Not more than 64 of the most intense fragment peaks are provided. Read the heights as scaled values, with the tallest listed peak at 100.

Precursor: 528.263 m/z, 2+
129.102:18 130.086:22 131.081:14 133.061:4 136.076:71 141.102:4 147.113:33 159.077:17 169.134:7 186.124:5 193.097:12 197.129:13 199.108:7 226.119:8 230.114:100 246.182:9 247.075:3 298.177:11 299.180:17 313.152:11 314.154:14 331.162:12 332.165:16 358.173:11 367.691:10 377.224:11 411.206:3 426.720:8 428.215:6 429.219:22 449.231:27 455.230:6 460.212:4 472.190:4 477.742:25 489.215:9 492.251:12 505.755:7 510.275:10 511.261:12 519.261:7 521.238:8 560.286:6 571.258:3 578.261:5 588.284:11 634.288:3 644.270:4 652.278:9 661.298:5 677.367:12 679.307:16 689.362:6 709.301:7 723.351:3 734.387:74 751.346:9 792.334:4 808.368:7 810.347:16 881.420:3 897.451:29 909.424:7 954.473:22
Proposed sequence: TGYGK(cam)DMVK (probable, 90%)
Share of listed intensity explained: 54%
Backbone bonds with an ion: 8 of 8
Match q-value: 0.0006
Organism: Mus musculus
Measured neutral mass: 1054.511 Da
Stretches of unproven order: none
Marked peaks:
- 129.102: y1-H2O+
- 130.086: y1-NH3+
- 131.081: a2+
- 136.076: immonium Y
- 147.113: y1+
- 159.077: b2+
- 246.182: y2+
- 247.075: internal DM
- 358.173: internal GK(cam)D
- 377.224: y3+
- 449.231: y7++
- 477.742: y8++
- 489.215: internal GK(cam)DM
- 492.251: y4+
- 519.261: precursor-H2O++
- 521.238: internal YGK(cam)D
- 661.298: b6-H2O+
- 677.367: y5+
- 679.307: b6+
- 734.387: y6+
- 792.334: b7-H2O+
- 810.347: b7+
- 881.420: a8+
- 897.451: y7+
- 909.424: b8+
- 954.473: y8+

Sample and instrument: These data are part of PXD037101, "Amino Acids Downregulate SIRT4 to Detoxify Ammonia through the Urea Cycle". The specimen is from Mus musculus. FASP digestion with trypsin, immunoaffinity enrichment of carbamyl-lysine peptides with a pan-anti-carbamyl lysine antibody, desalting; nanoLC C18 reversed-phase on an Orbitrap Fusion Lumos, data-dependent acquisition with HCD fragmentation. Experimental condition: material: liver; extract: carbamyl-lysine peptide immunoenrichment. Digestion was done with trypsin. The peptide ions were fragmented by HCD; the mass spectrometer was Orbitrap Fusion Lumos.